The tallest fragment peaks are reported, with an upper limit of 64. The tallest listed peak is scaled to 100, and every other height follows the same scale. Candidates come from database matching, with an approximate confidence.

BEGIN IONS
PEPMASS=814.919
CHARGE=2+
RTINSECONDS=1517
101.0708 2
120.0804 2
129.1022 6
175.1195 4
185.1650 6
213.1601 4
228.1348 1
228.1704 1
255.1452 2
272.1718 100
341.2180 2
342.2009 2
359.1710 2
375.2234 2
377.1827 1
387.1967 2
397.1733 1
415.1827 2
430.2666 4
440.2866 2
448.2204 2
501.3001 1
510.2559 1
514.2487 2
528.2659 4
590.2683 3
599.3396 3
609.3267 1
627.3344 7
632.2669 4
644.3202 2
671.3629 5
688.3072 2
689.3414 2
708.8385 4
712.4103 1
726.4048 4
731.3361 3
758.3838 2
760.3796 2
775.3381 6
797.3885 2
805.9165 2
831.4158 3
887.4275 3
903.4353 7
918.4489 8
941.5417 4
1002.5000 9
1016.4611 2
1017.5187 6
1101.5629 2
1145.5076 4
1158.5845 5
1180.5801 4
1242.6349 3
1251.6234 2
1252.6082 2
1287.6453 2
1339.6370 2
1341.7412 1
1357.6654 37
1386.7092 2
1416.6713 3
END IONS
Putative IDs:
  LVEEGVVKSWDDPR, very strong, 99%
Modified residues: none | Formula: C72H113N19O24 | Share of listed intensity explained: 72% | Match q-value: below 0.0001 | Taxon: Cellulophaga lytica
Assigned peaks: 175.1195 (y1), 272.1718 (y2), 387.1967 (y3), 688.3072 (y5), 775.3381 (y6), 903.4353 (y7), 1002.5000 (y8), 1101.5629 (y9), 1158.5845 (y10), 1287.6453 (y11), 644.3202 (y11^2), 1416.6713 (y12), 708.8385 (y12^2), 758.3838 (y13^2), 213.1601 (b2), 342.2009 (b3), 528.2659 (b5), 627.3344 (b6), 726.4048 (b7), 941.5417 (b9), 1242.6349 (b11), 1357.6654 (b12), 255.1452 (y2-NH3), 510.2559 (b5-H2O), 609.3267 (b6-H2O), 1339.6370 (b12-H2O), 185.1650 (a2), 599.3396 (a6), 805.9165 (p-H2O^2), 228.1704 (internal VK), 415.1827 (internal VEEG)

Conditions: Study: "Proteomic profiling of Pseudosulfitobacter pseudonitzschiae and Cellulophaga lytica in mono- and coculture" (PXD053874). The study's record names Cellulophaga lytica and Pseudosulfitobacter pseudonitzschiae. Experimental condition: material: cells from agar colonies; medium: RMAR agar (1.2% agar). Enzymatic digestion was performed using trypsin. Acquisition: HCD on Orbitrap Exploris 480.